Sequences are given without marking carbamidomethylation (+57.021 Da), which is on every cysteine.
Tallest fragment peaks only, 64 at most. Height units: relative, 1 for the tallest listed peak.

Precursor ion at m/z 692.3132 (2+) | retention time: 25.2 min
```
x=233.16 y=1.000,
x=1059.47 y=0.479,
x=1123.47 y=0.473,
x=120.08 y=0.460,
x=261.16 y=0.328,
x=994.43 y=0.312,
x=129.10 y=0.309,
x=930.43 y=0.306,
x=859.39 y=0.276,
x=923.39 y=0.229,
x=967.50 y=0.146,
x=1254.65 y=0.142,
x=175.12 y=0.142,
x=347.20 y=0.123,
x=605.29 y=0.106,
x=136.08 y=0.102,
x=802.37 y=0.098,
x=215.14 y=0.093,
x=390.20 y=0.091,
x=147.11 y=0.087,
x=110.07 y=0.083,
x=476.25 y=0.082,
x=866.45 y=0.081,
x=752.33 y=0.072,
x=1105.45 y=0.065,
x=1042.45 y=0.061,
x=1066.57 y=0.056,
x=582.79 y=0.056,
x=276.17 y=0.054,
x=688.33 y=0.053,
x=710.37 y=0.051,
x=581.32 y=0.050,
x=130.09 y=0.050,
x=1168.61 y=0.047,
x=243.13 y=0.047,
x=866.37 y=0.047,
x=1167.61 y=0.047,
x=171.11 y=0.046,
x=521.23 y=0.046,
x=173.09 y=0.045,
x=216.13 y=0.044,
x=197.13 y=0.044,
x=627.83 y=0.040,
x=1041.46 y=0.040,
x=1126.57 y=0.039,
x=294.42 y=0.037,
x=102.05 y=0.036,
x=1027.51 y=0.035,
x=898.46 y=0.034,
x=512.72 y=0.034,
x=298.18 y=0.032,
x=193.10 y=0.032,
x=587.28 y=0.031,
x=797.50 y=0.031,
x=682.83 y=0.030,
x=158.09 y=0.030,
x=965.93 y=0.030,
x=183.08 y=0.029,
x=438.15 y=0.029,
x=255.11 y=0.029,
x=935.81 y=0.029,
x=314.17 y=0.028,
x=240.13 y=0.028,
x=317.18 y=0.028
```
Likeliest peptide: FIEAGNM[Oxidation]EEATR
Est. probability: 0.99
PTMs: oxidation on M7; Elemental formula: C57H90N16O22S; Calculated monoisotopic mass: 1382.6136 Da; Intensity explained: 70%; Backbone bonds with an ion: 10 of 11; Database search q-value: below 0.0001
What each peak is: 102.05 imm. E, 120.08 imm. F, 158.09 y1-17, 173.09 int. AT, 175.12 y1, 215.14 int. IE-28, 233.16 a2, 243.13 int. IE, 261.16 b2, 276.17 y2, 314.17 int. IEA, 347.20 y3, 390.20 b3, 476.25 y4, 587.28 y5-18, 605.29 y5, 688.33 y6-64, 752.33 y6, 802.37 y7-64, 859.39 y8-64, 866.37 y7, 923.39 y8, 930.43 y9-64, 994.43 y9, 1059.47 y10-64, 1105.45 y10-18, 1123.47 y10
Probable co-eluting peptide: KSTVTGVEMFRK, 2+, precursor 691.88. Ions: 147.11 y1, 216.13 b2, 317.18 b3, 581.32 y4, 710.37 y5, 866.45 y7, 967.50 y8, 1066.57 y9, 1254.65 y11

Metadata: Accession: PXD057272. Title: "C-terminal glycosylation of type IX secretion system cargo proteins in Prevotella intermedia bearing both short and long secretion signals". Sample origin: Prevotella intermedia ATCC 25611 = DSM 20706. Conditions of this sample: strain: ATCC 25611; medium: brain-heart infusion and tryptic soy broth with hemin, vitamin K and cysteine; time: 24 h growth. Digested with trypsin. The mass spectrometer used for acquisition was Orbitrap Fusion Lumos.